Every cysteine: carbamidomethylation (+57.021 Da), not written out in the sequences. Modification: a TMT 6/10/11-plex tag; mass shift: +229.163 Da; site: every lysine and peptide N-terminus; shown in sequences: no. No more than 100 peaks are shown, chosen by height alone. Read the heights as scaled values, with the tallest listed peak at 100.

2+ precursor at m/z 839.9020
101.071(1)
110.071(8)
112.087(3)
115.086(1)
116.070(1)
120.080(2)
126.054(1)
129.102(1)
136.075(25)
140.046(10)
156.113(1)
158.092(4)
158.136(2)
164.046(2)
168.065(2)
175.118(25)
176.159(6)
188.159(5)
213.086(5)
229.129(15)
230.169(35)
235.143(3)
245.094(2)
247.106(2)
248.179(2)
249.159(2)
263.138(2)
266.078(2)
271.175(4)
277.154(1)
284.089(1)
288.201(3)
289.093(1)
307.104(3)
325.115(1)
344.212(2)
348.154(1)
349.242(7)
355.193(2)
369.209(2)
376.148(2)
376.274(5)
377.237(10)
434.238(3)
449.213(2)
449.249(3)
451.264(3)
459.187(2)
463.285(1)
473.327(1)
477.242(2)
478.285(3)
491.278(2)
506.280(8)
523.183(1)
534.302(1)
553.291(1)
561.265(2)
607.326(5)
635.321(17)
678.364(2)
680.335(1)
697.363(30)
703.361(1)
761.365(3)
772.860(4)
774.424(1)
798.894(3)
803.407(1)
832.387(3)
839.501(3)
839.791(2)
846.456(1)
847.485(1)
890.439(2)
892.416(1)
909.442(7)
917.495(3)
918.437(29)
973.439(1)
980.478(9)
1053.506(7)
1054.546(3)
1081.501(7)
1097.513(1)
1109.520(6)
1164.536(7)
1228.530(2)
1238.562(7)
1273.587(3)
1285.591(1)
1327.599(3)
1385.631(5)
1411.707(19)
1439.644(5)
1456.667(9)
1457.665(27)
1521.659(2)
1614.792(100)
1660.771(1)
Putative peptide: FEEAPDYM[Oxidation]YLR
Assignment confidence: confident, 99%
Close rivals: none close
Chemical formula: C74[13C]4H112N15[15N]O23S; Monoisotopic mass: 1677.7911 Da; Share of listed intensity explained: 47%; Backbone bonds with an ion: 10 of 10; Neutral mass: 1677.789 Da
Peak labels:
112.087: imm. R-NH3
120.080: imm. F
136.075: imm. Y
158.092: y1-NH3
175.118: y1
230.169: tag ion
271.175: y2-NH3
288.201: y2
349.242: a1
376.148: internal PDY
377.237: b1
434.238: y3-NH3
451.264: y3
478.285: a2
506.280: b2
523.183: internal PDYM[Oxidation]
534.302: y4-CH4SO
607.326: a3
635.321: b3
697.363: y5-CH4SO
761.365: y5
803.407: b5
890.439: a6
909.442: y7-CH4SO
918.437: b6
973.439: y7
980.478: y8-CH4SO
1053.506: a7
1081.501: b7
1109.520: y9-CH4SO
1164.536: b8-CH4SO
1228.530: b8
1238.562: y10-CH4SO
1327.599: b9-CH4SO

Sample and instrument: Source organism: Nematostella vectensis. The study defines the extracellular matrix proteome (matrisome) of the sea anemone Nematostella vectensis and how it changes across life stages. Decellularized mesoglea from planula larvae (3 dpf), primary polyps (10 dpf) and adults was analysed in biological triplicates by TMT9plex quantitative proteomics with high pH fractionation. The sample: material: decellularized mesoglea (extracellular matrix). The enzyme used for digestion was trypsin. What were the spectra measured on? Q Exactive.